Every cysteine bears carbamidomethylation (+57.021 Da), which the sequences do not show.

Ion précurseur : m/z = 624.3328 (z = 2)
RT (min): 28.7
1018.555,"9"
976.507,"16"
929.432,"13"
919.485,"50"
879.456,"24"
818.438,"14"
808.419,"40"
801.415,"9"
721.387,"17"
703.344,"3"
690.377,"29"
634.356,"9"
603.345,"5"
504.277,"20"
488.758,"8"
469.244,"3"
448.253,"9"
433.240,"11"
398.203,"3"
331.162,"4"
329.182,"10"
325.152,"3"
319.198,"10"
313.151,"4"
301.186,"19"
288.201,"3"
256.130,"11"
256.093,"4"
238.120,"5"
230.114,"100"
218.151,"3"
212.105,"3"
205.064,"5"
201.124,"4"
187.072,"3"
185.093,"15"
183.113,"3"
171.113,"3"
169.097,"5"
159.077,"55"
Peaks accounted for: 230.114 b3, 159.077 b2, 919.485 y9, 690.377 y7, 504.277 y5, 301.186 y3-18, 818.438 y8, 433.240 y4, 329.182 b4, 319.198 y3, 1018.555 y10, 801.415 y8-17, 603.345 y6, 201.124 y2-17, 212.105 b3-18, 218.151 y2, 171.113 int(AV)
Interpretation: TGAVTQSVANTAK (prob. 99%)
Precursor error: -0.5 ppm; Share of listed intensity explained: 63%; Backbone bonds with an ion: 10 of 12; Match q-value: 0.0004; Precursor neutral mass: 1246.651 Da
Further peaks fit a co-eluting peptide: ADSPASSSVSVSR [z=2] - 187.072 b2, 448.253 y4, 634.356 y6, 721.387 y7, 808.419 y8, 879.456 y9, 976.507 y10

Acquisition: Experimental condition: organism: Thalassiosira pseudonana; strain: CCMP1335; material: whole cells; treatment: cobalt added (no zinc); time: log phase; medium: EDTA-buffered trace metal seawater medium. Protease: trypsin. For these measurements the instrument was Q Exactive.